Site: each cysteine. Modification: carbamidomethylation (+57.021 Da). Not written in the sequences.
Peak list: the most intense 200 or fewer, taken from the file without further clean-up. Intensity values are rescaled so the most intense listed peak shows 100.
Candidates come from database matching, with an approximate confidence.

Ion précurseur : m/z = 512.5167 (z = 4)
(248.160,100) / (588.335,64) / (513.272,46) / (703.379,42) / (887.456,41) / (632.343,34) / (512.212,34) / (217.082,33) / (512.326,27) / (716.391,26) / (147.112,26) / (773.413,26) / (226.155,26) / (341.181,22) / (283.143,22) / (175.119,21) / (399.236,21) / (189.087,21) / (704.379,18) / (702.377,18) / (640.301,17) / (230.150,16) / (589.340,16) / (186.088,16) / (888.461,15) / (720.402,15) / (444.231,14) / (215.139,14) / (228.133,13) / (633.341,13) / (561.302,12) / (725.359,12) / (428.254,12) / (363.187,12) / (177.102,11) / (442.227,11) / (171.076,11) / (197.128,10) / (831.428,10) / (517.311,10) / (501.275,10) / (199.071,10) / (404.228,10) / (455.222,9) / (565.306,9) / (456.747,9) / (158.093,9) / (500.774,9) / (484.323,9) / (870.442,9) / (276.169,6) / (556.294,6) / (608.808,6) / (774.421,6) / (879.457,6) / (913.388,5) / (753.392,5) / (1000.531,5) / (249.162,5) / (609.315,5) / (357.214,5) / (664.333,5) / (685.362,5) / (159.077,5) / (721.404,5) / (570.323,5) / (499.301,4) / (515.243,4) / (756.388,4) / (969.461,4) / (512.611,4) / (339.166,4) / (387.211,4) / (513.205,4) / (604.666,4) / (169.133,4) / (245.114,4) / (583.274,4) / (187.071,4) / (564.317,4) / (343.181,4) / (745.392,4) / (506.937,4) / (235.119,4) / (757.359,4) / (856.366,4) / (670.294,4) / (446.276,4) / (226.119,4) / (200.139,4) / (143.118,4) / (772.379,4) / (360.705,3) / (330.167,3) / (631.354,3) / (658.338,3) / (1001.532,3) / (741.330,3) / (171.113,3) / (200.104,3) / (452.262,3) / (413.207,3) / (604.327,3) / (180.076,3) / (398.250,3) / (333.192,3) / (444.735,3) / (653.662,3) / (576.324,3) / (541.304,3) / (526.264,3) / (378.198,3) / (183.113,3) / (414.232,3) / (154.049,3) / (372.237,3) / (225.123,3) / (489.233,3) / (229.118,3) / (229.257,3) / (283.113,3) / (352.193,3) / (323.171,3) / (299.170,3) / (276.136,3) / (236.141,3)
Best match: AGFKLDAQSEINANPKDTK, probability 0.99
Formula: C88H143N25O31
Bond coverage: 14 of 18
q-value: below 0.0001
Protein match: Methyltransferase (CCNA_02340, A0A0H3CA74)
Stretches of unproven order: A1-F3, S9-E10, P15-K16
Peak assignments:
ion	m/z
y1	147.112
y2	248.160
y3	363.187
y5	588.335
y6	702.377
y7	773.413
y7 2+	387.211
y8	887.456
y8 2+	444.231
y9	1000.531
y9 2+	500.774
y11 2+	608.808
b3	276.136
b4	404.228
b5	517.311
b6	632.343
b7	703.379
b7 2+	352.193
b8	831.428
y2-H2O	230.150
y5-H2O	570.323
y7-NH3	756.388
y10-H2O 2+	556.294
y14-NH3 2+	757.359
b5-H2O	499.301
b7-H2O	685.362
b13-H2O 2+	664.333
internal NA-CO	158.093
internal DA-CO	159.077
internal NA	186.088
internal DA	187.071
internal SE-CO	189.087
internal SE-H2O	199.071
internal AQ	200.104
internal IN-CO	200.139
internal SE	217.082
internal PK	226.155
internal IN	228.133
internal LD	229.118
internal FK	276.169
internal INA	299.170
internal SEI	330.167
internal GFK	333.192
internal PKD	341.181
internal KLD	357.214
internal PKDT	442.227
internal GFKL	446.276
internal NPKD	455.222
y2 13C	249.162
y8 2+ 13C	444.735
y9 2+ 13C	501.275
y5 13C	589.340
y11 2+ 13C	609.315
b6 13C	633.341
b7 13C	704.379
y7 13C	774.421
y8 13C	888.461
y9 13C	1001.532

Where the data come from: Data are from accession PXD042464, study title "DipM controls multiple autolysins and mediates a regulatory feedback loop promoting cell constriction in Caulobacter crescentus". Sample source (organism): Caulobacter vibrioides. Sample conditions: strain: NA1000 derivative; material: cells; extract: anti-FLAG co-immunoprecipitation after formaldehyde crosslinking. Proteins were cut into peptides with trypsin. Fragment spectra were generated by HCD and measured on Q Exactive Plus.